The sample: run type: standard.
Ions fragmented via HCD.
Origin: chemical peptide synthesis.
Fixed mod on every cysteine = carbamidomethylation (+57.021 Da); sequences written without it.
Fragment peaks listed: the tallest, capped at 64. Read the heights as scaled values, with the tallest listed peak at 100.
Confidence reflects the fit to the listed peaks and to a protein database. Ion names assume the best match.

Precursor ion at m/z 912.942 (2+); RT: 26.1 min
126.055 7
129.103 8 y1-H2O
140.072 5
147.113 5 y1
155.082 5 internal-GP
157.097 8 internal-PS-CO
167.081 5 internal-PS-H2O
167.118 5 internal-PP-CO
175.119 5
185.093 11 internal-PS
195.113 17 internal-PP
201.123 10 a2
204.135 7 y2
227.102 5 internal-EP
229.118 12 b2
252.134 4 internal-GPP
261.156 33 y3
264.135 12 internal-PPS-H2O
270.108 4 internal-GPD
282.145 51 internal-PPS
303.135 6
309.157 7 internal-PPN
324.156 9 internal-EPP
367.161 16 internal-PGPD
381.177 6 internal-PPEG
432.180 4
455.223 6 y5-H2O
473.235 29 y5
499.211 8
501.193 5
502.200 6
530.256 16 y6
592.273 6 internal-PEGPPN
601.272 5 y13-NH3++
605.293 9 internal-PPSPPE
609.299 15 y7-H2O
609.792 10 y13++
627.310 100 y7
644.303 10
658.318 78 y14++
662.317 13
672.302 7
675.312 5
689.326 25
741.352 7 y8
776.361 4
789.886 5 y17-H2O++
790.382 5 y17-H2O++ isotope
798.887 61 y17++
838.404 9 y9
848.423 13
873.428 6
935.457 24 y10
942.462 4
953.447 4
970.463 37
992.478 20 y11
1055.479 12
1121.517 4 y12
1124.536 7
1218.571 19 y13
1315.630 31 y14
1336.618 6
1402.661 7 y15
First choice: VEPPSPPEGPPNPGPDGGK 99%
Formula: C80H121N21O28
Backbone bonds with an ion: 15 of 18
Measured neutral mass: 1823.869 Da
Order taken from the database: V1-E2, P15-D16